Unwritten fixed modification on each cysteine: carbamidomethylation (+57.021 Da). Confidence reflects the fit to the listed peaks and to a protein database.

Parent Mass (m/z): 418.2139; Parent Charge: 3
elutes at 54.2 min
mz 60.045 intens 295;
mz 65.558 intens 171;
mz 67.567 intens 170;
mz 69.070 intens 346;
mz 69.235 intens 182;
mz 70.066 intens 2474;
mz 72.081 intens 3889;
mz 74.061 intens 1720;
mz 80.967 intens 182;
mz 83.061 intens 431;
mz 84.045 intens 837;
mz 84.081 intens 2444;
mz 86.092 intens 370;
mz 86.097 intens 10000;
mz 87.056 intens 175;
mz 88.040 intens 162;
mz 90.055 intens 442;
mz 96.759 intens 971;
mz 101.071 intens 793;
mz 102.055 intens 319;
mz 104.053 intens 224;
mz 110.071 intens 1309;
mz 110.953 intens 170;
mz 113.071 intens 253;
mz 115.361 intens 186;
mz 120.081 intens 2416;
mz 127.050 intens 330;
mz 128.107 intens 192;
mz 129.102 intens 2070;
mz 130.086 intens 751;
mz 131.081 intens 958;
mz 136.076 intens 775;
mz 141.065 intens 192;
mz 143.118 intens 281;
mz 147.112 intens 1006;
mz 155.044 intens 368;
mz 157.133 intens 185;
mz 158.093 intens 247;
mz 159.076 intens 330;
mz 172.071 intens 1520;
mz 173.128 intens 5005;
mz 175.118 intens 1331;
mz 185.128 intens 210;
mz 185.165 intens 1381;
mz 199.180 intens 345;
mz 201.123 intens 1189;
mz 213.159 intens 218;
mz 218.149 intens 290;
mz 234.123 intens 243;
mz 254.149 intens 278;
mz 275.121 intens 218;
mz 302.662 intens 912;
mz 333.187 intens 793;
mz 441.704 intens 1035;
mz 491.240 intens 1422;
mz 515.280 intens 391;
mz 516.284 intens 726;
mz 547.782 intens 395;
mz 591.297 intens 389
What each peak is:
175.118 y1 +R
333.187 y3 +TG
302.662 y5++ +RD
441.704 y7++ +YD
491.240 y8++ +V
547.782 y9++ +I
591.297 y10++ +S
159.076 b2 +AS
158.093 y1-NH3
141.065 b2-H2O
254.149 b3-H2O
516.284 b5-H2O
131.081 a2
173.128 int. SI-CO
185.165 int. IV-CO
201.123 int. SI
213.159 int. IV
60.045 immonium S
72.081 immonium V
74.061 immonium T
86.097 immonium L/I
88.040 immonium D
136.076 immonium Y
Peptide matches:
1. ASIVYDRDTGR (confidence 0.99)
Modified residues: none | Molecular formula: C52H85N17O19 | Monoisotopic mass: 1251.6208 Da | Explained intensity: 59% | Bonds covered: 7 of 10

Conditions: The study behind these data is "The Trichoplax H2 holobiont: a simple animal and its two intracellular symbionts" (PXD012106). Species: Trichoplax sp. H2. FASP digestion of pooled Trichoplax (10 or 30 animals), 0.8-3 ug peptide, nanoLC 75 cm C18 column with 460 min gradient, Q Exactive Plus. Sample conditions: material: whole animals. Protease for the digest: trypsin. For these spectra the fragmentation method was HCD.